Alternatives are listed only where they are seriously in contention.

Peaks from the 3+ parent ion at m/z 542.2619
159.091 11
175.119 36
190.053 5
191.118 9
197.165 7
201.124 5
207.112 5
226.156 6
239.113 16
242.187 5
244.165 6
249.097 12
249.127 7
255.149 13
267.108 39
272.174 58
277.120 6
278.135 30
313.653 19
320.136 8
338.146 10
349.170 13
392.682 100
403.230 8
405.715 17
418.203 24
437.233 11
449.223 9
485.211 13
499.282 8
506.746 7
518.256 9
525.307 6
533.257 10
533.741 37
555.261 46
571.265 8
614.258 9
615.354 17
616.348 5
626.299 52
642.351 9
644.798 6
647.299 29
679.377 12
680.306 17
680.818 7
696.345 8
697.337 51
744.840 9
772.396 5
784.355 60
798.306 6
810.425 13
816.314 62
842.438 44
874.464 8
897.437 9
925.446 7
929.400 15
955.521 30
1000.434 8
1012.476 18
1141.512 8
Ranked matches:
1) QEIIEDLSYMVRE - fairly high
Molecular formula: C70H113N17O25S; Mass error: -10.8 ppm; Cleavages seen: 6 of 12; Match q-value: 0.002; Peptide ends: one end was not made by the enzyme
Fragment ions:
* 349.170 = y5++
* 392.682 = y6++
* 403.230 = y3
* 449.223 = y7++
* 506.746 = y8++
* 571.265 = y9++
* 680.306 = y5-NH3
* 697.337 = y5
* 784.355 = y6
* 897.437 = y7
* 1012.476 = y8
* 1141.512 = y9

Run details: This sample is of Cricetulus griseus origin. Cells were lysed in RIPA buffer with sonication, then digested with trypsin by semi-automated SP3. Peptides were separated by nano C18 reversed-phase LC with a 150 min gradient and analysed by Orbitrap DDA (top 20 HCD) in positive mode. Sample conditions: strain: CHO-K1 (monoclonal antibody producing); material: cells; medium: SFM-II; treatment: temperature shift to 31 °C. Proteolytic enzyme: trypsin. Instrument = Orbitrap Eclipse; fragmentation = HCD.